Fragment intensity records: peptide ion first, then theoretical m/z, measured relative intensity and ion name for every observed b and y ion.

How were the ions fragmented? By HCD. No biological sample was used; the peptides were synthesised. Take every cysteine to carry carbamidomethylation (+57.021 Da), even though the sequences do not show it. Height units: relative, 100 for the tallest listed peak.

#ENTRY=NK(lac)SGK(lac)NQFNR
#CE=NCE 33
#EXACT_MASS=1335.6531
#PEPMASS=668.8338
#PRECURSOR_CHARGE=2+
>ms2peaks
175.119, 13 y1+;
289.162, 9 y2+;
315.166, 38 b2+;
402.198, 6 b3+;
436.230, 9 y3+;
459.220, 2 b4+;
564.289, 8 y4+;
611.812, 3 y9++;
678.332, 21 y5+;
878.448, 7 y6+;
901.437, 1 b7+;
935.469, 38 y7+;
1022.501, 100 y8+
//

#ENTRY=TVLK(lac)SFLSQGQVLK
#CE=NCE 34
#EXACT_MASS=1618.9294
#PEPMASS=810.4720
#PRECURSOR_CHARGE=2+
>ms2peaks
147.113, 15 y1+;
201.123, 59 b2+;
260.197, 13 y2+;
314.207, 36 b3+;
359.265, 10 y3+;
487.324, 5 y4+;
514.324, 6 b4+;
544.345, 23 y5+;
601.356, 1 b5+;
631.343, 1 b11++;
653.872, 2 y11++;
672.404, 11 y6+;
748.424, 2 b6+;
759.436, 49 y7+;
872.520, 31 y8+;
1019.588, 36 y9+;
1106.620, 100 y10+;
1306.737, 29 y11+;
1419.821, 16 y12+
//

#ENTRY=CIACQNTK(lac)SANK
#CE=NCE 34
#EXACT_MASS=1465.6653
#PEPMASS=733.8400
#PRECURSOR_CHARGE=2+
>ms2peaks
147.113, 30 y1+;
261.156, 59 y2+;
332.193, 45 y3+;
419.225, 100 y4+;
619.341, 32 y5+;
720.389, 48 y6+;
834.432, 65 y7+;
962.490, 46 y8+
//

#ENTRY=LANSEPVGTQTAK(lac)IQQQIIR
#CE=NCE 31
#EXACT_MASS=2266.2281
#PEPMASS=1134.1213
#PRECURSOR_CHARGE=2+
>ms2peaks
175.119, 58 y1+;
185.128, 7 b2+;
288.203, 23 y2+;
299.171, 24 b3+;
386.203, 10 b4+;
401.287, 6 y3+;
515.246, 10 b5+;
529.346, 18 y4+;
612.299, 14 b6+;
657.404, 21 y5+;
711.367, 4 b7+;
768.389, 5 b8+;
785.463, 56 y6+;
869.436, 3 b9+;
869.952, 18 b16++;
877.002, 100 y15++;
898.547, 19 y7+;
997.495, 1 b10+;
1098.663, 26 y8+;
1169.580, 2 b12+;
1169.700, 4 y9+;
1270.748, 24 y10+;
1398.806, 55 y11+;
1556.875, 37 y13+;
1752.997, 47 y15+
//

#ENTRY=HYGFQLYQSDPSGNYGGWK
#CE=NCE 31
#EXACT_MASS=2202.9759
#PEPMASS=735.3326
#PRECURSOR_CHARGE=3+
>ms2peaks
147.113, 38 y1+;
317.143, 24 b5++;
362.674, 4 y6++;
373.685, 8 b6++;
390.214, 5 y3+;
447.235, 20 y4+;
483.227, 55 y9++;
505.219, 21 b4+;
519.246, 14 b8++;
562.762, 2 b9++;
610.298, 14 y5+;
633.278, 88 b5+;
712.318, 18 b12++;
724.341, 2 y6+;
746.362, 92 b6+;
781.363, 27 y7+;
850.389, 2 y15++;
868.395, 47 y8+;
879.381, 10 b15++;
909.425, 26 b7+;
936.403, 2 b17++;
965.448, 100 y9+;
1029.443, 16 b18++;
1037.484, 19 b8+;
1080.474, 6 y10+;
1167.506, 13 y11+;
1295.565, 7 y12+
//

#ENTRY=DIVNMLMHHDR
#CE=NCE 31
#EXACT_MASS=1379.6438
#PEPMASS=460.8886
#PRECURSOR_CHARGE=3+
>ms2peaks
175.119, 100 y1+;
229.118, 48 b2+;
282.635, 14 y4++;
290.146, 17 y2+;
328.187, 2 b3+;
348.156, 8 y5++;
404.698, 16 y6++;
427.205, 27 y3+;
470.218, 23 y7++;
527.240, 48 y8++;
546.260, 1 b9++;
564.264, 37 y4+;
573.270, 2 b5+;
576.774, 46 y9++;
695.304, 37 y5+;
808.388, 28 y6+;
939.429, 15 y7+;
1053.472, 3 y8+
//

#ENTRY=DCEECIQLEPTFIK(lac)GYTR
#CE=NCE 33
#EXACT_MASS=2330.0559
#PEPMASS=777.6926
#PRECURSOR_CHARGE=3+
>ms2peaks
175.119, 10 y1+;
276.167, 4 y2+;
348.687, 3 y5++;
405.229, 1 y6++;
439.230, 4 y3+;
478.764, 1 y7++;
496.251, 36 y4+;
577.814, 12 y9++;
696.367, 36 y5+;
809.452, 24 y6+;
956.520, 26 y7+;
1057.568, 17 y8+;
1154.620, 100 y9+;
1283.663, 11 y10+;
1396.747, 7 y11+;
1524.806, 1 y12+
//

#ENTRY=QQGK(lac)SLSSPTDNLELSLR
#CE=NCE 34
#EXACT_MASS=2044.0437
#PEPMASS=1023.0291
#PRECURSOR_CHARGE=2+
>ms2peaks
175.119, 29 y1+;
257.124, 16 b2+;
288.203, 6 y2+;
314.146, 28 b3+;
375.235, 13 y3+;
488.319, 20 y4+;
617.362, 10 y5+;
730.446, 8 y6+;
844.489, 38 y7+;
959.516, 7 y8+;
1060.563, 5 y9+;
1157.616, 100 y10+;
1244.648, 52 y11+;
1331.680, 83 y12+;
1444.764, 33 y13+;
1531.796, 49 y14+;
1788.934, 16 y16+
//

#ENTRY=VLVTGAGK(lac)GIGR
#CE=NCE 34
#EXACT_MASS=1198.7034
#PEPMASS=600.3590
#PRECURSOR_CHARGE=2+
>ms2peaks
175.119, 26 y1+;
213.160, 69 b2+;
232.140, 10 y2+;
312.228, 7 b3+;
330.195, 1 y6++;
345.224, 2 y3+;
365.714, 2 y7++;
394.225, 1 y8++;
402.246, 15 y4+;
413.276, 2 b4+;
444.749, 6 y9++;
602.362, 4 y5+;
659.383, 34 y6+;
730.421, 16 y7+;
787.442, 61 y8+;
888.490, 100 y9+;
987.558, 63 y10+;
1100.642, 7 y11+
//